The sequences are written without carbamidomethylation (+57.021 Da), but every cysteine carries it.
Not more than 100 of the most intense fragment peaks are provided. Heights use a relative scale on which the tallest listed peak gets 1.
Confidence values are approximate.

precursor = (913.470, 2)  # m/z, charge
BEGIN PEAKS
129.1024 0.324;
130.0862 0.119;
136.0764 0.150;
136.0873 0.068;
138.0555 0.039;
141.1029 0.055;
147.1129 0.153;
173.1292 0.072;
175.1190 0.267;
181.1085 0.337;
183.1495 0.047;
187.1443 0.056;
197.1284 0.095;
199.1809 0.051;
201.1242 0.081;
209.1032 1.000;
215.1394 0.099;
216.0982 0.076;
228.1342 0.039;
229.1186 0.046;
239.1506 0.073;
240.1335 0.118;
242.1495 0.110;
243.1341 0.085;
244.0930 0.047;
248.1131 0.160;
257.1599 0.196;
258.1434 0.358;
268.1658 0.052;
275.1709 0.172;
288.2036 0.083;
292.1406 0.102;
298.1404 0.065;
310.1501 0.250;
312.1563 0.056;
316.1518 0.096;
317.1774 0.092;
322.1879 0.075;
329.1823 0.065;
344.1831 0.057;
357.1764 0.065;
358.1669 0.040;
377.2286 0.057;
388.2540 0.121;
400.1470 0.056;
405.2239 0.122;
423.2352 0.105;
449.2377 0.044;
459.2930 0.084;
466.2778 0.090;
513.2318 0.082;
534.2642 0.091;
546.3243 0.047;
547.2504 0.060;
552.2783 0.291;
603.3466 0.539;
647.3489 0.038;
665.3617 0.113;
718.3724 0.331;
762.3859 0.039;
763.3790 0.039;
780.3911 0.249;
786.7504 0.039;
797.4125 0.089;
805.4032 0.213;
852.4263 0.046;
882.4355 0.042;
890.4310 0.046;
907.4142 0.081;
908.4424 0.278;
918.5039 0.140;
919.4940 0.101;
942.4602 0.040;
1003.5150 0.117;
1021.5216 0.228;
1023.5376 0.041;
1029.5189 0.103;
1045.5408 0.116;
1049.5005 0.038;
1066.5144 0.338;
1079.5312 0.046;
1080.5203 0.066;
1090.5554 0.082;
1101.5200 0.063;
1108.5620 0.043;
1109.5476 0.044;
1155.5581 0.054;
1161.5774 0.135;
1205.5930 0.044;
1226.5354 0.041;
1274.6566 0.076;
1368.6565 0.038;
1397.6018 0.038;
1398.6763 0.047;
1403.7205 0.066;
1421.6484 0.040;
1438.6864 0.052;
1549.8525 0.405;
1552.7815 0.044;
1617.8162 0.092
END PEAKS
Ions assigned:
147.1129: y1 +K
275.1709: y2 +Q
388.2540: y3 +I
459.2930: y4 +A
546.3243: y5 +S
603.3466: y6 +G
718.3724: y7 +N(deam)
805.4032: y8 +S
1161.5774: y11 +DQL
1274.6566: y12 +L
1617.8162: y15 +TIE
209.1032: b2 +HA
310.1501: b3 +T
423.2352: b4 +I
552.2783: b5 +E
665.3617: b6 +L
780.3911: b7 +D
908.4424: b8 +Q
1021.5216: b9 +L
1108.5620: b10 +S
1438.6864: b14
129.1024: y1-H2O
130.0862: y1-NH3
257.1599: y2-H2O
258.1434: y2-NH3
1029.5189: y10-NH3
292.1406: b3-H2O
405.2239: b4-H2O
534.2642: b5-H2O
647.3489: b6-H2O
762.3859: b7-H2O
890.4310: b8-H2O
1003.5150: b9-H2O
1090.5554: b10-H2O
1421.6484: b14-NH3
181.1085: a2
173.1292: internal LS-CO
187.1443: internal TI-CO
197.1284: internal TI-H2O
201.1242: internal LS
215.1394: internal TI
216.0982: internal GSA
229.1186: internal LD
242.1495: internal QL
243.1341: internal IE
244.0930: internal DQ
298.1404: internal LSN(deam)-H2O
316.1518: internal LSN(deam)
329.1823: internal QLS
344.1831: internal TIE
357.1764: internal LDQ
What it could be:
#1 HATIELDQLSN(deam)GSAIQK [99%]
Modifications: deamidation on N11
Formula: C77H128N22O29
Monoisotopic mass: 1824.9218 Da
Share of listed intensity explained: 66%
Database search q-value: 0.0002
Order not shown by the fragments: H1-A2

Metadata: This sample is of Schistosoma mansoni origin. Sample conditions: material: male posterior third (back end); time: adult, 45 days after mouse infection; sex: male. The proteins were cleaved with trypsin.